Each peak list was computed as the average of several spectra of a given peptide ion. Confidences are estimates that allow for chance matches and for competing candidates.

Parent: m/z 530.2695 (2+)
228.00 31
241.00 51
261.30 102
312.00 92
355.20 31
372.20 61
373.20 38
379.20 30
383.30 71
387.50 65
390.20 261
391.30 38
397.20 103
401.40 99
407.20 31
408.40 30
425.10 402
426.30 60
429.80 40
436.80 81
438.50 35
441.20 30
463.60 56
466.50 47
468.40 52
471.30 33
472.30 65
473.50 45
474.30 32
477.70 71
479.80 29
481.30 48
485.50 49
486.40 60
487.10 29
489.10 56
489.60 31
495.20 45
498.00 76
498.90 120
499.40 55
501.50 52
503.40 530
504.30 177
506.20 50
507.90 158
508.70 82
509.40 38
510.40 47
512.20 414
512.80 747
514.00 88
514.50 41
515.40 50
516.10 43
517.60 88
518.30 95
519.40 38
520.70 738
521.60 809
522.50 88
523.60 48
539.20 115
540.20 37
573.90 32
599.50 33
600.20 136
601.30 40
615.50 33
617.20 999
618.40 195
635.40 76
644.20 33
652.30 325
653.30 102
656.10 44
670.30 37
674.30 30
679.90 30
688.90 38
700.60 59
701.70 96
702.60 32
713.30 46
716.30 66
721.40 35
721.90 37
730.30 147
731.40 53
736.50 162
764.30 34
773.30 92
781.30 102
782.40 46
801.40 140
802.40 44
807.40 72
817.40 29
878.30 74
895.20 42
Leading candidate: EEALNLENK
P(correct): 0.99
Modified residues: none; Calculated monoisotopic mass: 1058.5244 Da; Bonds covered: 6 of 8; Source protein: Fatty acid oxidation complex subunit alpha (fadB, P21177); Position in protein: 267-275; Order not fixed by the main ion series: N8-K9
Explained peaks: 617.20 y5, 521.60 prec-H2O++, 503.40 y4, 425.10 b4-H2O, 652.30 b6-H2O, 390.20 y3, 504.30 y4 M+1, 730.30 y6, 801.40 y7, 600.20 y5-NH3, 539.20 b5-H2O, 261.30 y2, 781.30 b7-H2O, 401.40 y7++, 312.00 b3-H2O, 426.30 b4-H2O M+1, 731.40 y6 M+1, 241.00 b2-H2O, 802.40 y7 M+1, 601.30 y5-NH3 M+1, 391.30 y3 M+1, 670.30 b6

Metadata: Sample origin: Escherichia coli. Fragmentation | CID. Fragment m/z values are accurate only to about 0.5.